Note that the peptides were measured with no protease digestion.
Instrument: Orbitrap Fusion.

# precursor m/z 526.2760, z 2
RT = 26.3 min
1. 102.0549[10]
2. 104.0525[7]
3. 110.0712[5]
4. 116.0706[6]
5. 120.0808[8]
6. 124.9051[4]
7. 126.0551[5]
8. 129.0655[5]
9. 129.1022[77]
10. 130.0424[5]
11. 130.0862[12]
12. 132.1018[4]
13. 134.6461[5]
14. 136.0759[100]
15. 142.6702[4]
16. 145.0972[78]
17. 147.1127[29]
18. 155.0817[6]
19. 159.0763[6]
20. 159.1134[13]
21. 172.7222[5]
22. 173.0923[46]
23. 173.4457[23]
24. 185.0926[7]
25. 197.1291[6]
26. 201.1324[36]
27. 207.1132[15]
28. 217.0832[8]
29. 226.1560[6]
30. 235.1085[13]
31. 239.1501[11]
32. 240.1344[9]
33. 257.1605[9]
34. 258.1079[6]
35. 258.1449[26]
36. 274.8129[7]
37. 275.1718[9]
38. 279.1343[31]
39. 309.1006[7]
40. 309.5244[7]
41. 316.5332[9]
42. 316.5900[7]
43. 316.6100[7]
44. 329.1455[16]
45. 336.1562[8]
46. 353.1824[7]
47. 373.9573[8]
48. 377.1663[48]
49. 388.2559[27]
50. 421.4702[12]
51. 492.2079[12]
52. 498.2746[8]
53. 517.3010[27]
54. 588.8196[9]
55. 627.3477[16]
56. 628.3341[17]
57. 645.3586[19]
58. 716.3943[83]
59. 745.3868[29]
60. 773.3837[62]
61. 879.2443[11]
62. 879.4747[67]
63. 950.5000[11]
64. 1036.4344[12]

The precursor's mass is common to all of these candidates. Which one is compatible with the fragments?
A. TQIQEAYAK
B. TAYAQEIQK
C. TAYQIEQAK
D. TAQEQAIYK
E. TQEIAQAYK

B, sequence TAYAQEIQK.

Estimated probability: 99%
Peak labels:
136.0759 imm. Y
716.3943 y6
145.0972 a2
129.1022 y1-18
173.0923 b2
147.1127 y1
517.3010 y4
388.2559 y3
258.1449 y2-17
645.3586 y5
628.3341 y5-17
627.3477 y5-18
329.1455 internal AQE
207.1132 internal AY-28
235.1085 internal AY
130.0862 y1-17
492.2079 internal YAQE
950.5000 y8
102.0549 imm. E
257.1605 y2-18
275.1718 y2
336.1562 b3
155.0817 b2-18
258.1079 internal QE